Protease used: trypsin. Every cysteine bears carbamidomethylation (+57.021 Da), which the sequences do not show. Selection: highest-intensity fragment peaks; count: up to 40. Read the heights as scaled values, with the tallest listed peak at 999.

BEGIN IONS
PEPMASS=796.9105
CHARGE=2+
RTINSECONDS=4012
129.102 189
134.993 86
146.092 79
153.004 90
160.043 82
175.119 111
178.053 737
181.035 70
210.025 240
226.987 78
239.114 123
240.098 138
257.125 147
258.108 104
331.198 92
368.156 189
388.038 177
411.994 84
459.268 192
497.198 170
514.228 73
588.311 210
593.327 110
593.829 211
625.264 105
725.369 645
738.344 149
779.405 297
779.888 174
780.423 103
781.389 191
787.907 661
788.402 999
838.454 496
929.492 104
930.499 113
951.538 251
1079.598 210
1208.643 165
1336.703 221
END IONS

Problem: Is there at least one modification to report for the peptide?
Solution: Modifications to report: none.

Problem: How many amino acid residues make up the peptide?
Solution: It has 13 residues.

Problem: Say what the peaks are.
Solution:
mz,ion
175.119,y1 +R
459.268,y4 +ANV
588.311,y5 +E
725.369,y6 +H
838.454,y7 +I
951.538,y8 +I
1079.598,y9 +Q
1208.643,y10 +E
1336.703,y11 +Q
257.125,b2 +QQ
514.228,b4 +QE
239.114,b2-H2O
240.098,b2-NH3
368.156,b3-NH3
497.198,b4-NH3
625.264,b5-NH3
738.344,b6-NH3
787.907,p-H2O++
788.402,p-NH3++
258.108,internal QE

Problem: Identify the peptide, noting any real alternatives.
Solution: QQQEQIIHEANVR
Confidence in the match: confident